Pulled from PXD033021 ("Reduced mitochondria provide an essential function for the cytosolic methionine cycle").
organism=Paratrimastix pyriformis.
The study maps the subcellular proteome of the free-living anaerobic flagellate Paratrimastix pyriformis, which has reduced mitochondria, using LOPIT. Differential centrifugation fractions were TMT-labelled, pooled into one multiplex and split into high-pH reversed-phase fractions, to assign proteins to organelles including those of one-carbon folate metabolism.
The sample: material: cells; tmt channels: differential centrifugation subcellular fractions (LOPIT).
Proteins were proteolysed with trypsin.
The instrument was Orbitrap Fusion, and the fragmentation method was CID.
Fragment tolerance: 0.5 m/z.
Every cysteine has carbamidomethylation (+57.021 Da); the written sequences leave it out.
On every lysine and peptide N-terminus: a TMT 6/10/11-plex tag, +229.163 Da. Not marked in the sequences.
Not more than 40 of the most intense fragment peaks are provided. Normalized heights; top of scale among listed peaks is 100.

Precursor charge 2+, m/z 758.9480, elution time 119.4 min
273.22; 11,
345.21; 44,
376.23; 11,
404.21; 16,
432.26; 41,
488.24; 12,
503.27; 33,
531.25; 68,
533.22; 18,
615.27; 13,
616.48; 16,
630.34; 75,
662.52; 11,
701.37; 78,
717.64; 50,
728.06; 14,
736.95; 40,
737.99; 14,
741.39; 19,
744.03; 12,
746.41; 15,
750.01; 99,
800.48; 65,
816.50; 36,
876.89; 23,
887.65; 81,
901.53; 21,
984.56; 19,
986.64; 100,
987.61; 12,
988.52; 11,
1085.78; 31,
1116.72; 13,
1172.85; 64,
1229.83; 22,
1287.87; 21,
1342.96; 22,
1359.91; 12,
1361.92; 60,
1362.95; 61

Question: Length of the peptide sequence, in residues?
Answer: Peptide length = 12 residues.

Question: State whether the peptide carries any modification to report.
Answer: No, none to report.

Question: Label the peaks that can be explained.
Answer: 345.21 -> b1, 404.21 -> a2, 432.26 -> b2, 503.27 -> a3, 531.25 -> b3, 616.48 -> y5, 630.34 -> b4, 701.37 -> b5, 717.64 -> y6, 750.01 -> parent-H2O++, 800.48 -> b6, 816.50 -> y7, 887.65 -> y8, 901.53 -> b7, 986.64 -> y9, 987.61 -> y9 isotope, 1085.78 -> y10, 1116.72 -> b9, 1172.85 -> y11, 1229.83 -> b10, 1342.96 -> b11

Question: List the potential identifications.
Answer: DSVVAVTSQLLR
Confidence: confident

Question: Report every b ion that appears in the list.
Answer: b1, b2, b3, b4, b5, b6, b7, b9, b10 and b11.

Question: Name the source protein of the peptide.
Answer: Myotubularin-related protein 2 (PAPYR_3456, A0ABQ8UMM0), residues 1787 to 1798.